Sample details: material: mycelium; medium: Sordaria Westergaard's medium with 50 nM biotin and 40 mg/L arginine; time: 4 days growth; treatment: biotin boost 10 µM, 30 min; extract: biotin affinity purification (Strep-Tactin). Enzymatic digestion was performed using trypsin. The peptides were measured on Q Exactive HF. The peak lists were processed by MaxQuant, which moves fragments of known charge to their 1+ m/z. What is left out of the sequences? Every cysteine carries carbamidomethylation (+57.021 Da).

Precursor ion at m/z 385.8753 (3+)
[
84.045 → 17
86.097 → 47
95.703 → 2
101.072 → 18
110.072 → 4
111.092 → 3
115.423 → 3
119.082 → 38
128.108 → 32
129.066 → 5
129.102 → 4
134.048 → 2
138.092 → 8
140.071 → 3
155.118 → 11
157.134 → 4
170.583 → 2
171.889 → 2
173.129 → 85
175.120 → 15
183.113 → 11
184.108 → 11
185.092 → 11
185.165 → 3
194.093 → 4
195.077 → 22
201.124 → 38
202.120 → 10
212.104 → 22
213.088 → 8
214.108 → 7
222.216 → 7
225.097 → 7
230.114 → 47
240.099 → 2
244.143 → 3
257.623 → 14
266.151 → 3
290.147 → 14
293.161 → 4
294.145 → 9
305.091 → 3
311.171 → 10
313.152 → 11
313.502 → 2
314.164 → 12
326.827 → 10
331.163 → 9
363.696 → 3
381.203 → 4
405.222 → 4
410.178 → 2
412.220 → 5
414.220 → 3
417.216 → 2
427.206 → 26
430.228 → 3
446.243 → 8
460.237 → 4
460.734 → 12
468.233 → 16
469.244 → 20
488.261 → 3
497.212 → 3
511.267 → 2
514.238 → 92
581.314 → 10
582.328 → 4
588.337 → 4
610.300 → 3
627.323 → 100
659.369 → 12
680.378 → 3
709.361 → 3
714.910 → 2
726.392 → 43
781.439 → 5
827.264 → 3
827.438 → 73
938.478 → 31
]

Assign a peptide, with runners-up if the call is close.
VTQTVLSHS[+27.9949]R (0.90)

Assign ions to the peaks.
84.045	imm Q-NH3
86.097	imm L/I
101.072	imm Q
110.072	imm H
173.129	a_2
175.120	y_1
183.113	b_2-H2O
201.124	b_2
202.120	internal TQ-CO
212.104	internal TQ-H2O
214.108	y_3^2+
225.097	internal SH
230.114	internal TQ
257.623	y_4^2+
290.147	y_2
311.171	b_3-H2O
313.152	internal TQT-H2O
314.164	y_5^2+
331.163	internal TQT
363.696	y_6^2+
405.222	y_7-H2O^2+
410.178	y_3-NH3
412.220	b_4-H2O
414.220	y_7^2+
427.206	y_3
430.228	b_4
469.244	y_8-H2O^2+
497.212	y_4-NH3
514.238	y_4
610.300	y_5-NH3
627.323	y_5
709.361	y_6-NH3
726.392	y_6
827.438	y_7
938.478	y_8-NH3

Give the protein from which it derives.
Biotin carboxylase (SMACR_09567, A0A8S8ZG96), residues 959 to 968.

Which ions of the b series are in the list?
b2 and b4.

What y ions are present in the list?
y1, y2, y3, y4, y5, y6 and y7.

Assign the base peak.
At m/z 627.323: y_5, corresponding to the last 5 residues (LSHSR), charge 1+.